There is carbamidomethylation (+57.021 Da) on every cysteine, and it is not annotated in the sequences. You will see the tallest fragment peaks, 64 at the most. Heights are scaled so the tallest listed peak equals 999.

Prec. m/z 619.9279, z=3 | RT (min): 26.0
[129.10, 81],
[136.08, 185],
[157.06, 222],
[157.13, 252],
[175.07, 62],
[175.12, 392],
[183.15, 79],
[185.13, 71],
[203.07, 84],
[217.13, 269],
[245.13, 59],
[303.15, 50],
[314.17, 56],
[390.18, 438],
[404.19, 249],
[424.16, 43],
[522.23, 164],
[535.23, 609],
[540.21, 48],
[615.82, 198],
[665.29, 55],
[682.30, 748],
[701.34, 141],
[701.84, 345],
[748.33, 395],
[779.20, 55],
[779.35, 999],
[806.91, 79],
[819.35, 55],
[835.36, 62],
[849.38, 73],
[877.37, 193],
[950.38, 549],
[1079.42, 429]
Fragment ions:
779.35 → y6
682.30 → y5
535.23 → y4
950.38 → b8
390.18 → y6 2+
1079.42 → b9
175.12 → y1
404.19 → y3
136.08 → imm(Y)
522.23 → b4
203.07 → b2
835.36 → b7
175.07 → a2
819.35 → y13-H2O 2+
540.21 → b9 2+
Best candidate: SDYRPSEDEPFMNDR (prob. 99%)
PTMs: none
Elemental formula: C77H112N22O30S
Calculated monoisotopic mass: 1856.7635 Da
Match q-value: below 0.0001
Protein match: RNA polymerase-binding transcription factor DksA (dksA, B8H0C0)
Measured neutral mass: 1856.762 Da

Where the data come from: Biological source: Caulobacter vibrioides. Experimental condition: strain: NA1000 derivative; material: cells; extract: anti-FLAG co-immunoprecipitation after formaldehyde crosslinking. The digestion used trypsin. Spectra from Q Exactive Plus, fragmentation method HCD.